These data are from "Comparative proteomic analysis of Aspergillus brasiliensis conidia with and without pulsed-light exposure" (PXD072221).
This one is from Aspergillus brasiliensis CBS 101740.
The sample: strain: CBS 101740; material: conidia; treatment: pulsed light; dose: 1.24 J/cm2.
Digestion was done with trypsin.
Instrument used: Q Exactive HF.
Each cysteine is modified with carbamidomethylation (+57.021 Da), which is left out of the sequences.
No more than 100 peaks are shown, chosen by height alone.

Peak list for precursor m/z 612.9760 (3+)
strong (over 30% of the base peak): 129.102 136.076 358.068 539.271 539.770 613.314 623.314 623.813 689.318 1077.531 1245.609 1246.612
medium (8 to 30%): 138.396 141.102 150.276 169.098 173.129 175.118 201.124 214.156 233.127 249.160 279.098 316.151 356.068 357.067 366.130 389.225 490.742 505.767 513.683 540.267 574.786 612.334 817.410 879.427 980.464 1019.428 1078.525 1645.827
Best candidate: LSDYIPAPYKNEEAAR, probability 0.99
Calculated monoisotopic mass: 1835.9054 Da
Precursor error: +0.4 ppm
Bonds covered: 9 of 15
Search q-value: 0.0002
Residues the ladder does not order: L1-S2, Y4-I5, N11-A15
Marked peaks:
- 539.271: y(9)++
- 623.314: y(11)++
- 1245.609: y(11)+
- 1077.531: y(9)+
- 136.076: Imm-Y
- 1246.612: y(11)+ M+1
- 539.770: y(9)++ M+1
- 623.813: y(11)++ M+1
- 689.318: y(6)+
- 173.129: a(2)+
- 316.151: b(3)+
- 175.118: y(1)+
- 574.786: y(10)++
- 141.102: internal-PA-CO
- 279.098: internal-DY
- 366.130: internal-SDY
- 980.464: y(8)+
- 817.410: y(7)+
- 201.124: b(2)+
- 540.267: y(9)++ M+2
- 169.098: internal-PA
- 490.742: y(8)++